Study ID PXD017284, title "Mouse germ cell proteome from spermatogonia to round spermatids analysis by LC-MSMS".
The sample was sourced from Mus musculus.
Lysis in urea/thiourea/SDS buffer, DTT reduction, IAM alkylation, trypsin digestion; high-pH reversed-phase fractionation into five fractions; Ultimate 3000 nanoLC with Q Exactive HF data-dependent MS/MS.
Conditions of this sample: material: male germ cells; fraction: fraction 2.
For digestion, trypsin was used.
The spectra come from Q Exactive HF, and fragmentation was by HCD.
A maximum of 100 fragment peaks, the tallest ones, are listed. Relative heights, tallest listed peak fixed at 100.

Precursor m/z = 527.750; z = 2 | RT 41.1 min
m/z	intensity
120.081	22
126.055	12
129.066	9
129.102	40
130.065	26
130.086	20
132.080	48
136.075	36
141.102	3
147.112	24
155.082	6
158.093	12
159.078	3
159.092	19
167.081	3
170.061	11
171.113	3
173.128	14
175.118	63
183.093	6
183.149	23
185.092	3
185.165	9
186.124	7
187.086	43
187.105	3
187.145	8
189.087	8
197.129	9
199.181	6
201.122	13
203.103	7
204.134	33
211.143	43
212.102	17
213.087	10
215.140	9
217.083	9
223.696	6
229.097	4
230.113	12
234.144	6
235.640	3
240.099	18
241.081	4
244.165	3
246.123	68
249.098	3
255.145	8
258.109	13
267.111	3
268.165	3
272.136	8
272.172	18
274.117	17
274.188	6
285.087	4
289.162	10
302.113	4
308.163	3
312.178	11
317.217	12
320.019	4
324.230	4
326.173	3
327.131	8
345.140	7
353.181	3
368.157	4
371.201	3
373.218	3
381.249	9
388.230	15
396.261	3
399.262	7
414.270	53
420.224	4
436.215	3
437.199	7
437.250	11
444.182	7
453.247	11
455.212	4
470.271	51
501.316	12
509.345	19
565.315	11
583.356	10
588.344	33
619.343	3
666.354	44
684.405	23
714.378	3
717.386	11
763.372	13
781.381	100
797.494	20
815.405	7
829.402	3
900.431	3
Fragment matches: imm Y = 136.075, y(1)-NH3 = 158.093, imm W = 159.092, y(1) = 175.118, a(2) = 246.123, b(2) = 274.117, y(2) = 274.188, int(DTQ-H2O) = 327.131, int(DTQ) = 345.140, y(3)-NH3 = 420.224, y(3) = 437.250, y(4) = 565.315, y(5) = 666.354, y(6)-H2O = 763.372, y(6) = 781.381
Best candidate: SWDTQYVR - firm, 99%
Modified residues: none | Share of listed intensity explained: 29% | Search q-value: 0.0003 | Organism: Mus musculus | Order not shown by the fragments: S1-W2